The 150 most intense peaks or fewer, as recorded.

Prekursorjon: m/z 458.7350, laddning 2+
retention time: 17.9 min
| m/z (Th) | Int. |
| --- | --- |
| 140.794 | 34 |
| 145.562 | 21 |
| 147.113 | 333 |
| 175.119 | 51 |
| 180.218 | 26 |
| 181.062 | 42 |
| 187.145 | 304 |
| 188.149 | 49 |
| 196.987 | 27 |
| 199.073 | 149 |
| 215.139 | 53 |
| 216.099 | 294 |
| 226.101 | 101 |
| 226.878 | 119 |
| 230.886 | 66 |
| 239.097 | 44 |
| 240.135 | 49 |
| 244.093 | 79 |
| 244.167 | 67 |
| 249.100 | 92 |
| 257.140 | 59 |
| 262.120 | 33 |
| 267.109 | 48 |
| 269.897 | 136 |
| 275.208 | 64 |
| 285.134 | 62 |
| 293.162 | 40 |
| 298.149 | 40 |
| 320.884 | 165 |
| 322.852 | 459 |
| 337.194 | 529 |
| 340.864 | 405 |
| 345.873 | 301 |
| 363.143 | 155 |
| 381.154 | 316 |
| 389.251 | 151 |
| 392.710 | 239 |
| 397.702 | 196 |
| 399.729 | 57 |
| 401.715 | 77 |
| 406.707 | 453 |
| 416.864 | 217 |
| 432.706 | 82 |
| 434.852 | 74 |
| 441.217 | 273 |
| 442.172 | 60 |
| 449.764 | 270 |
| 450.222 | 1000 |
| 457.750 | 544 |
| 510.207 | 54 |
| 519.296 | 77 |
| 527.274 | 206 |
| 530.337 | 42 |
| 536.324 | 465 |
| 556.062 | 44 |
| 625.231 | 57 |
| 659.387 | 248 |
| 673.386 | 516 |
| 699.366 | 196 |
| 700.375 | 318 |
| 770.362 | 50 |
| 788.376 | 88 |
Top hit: NEHFNKK
Confidence: 99%
Close rivals: -
Chemical formula: C40H61N13O12
Monoisotopic mass: 915.4563 Da
Intensity explained: 46%
Order taken from the database: none
Explained peaks: 147.113 y1, 275.208 y2, 389.251 y3, 536.324 y4, 673.386 y5, 337.194 y5^2+, 401.715 y6^2+, 244.093 b2, 381.154 b3, 770.362 b6, 519.296 y4-17, 392.710 y6-18^2+, 363.143 b3-18, 510.207 b4-18, 625.231 b5-17, 216.099 a2, 450.222 prec-17^2+, 249.100 int EH-18, 257.140 int HF-28, 262.120 int FN, 267.109 int EH, 285.134 int HF, 527.274 int HFNK

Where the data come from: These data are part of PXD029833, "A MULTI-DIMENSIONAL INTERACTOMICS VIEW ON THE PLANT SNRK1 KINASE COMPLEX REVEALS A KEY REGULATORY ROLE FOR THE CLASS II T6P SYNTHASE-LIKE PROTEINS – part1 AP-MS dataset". The sample originates from Arabidopsis thaliana. Enzymatic digestion was performed using trypsin.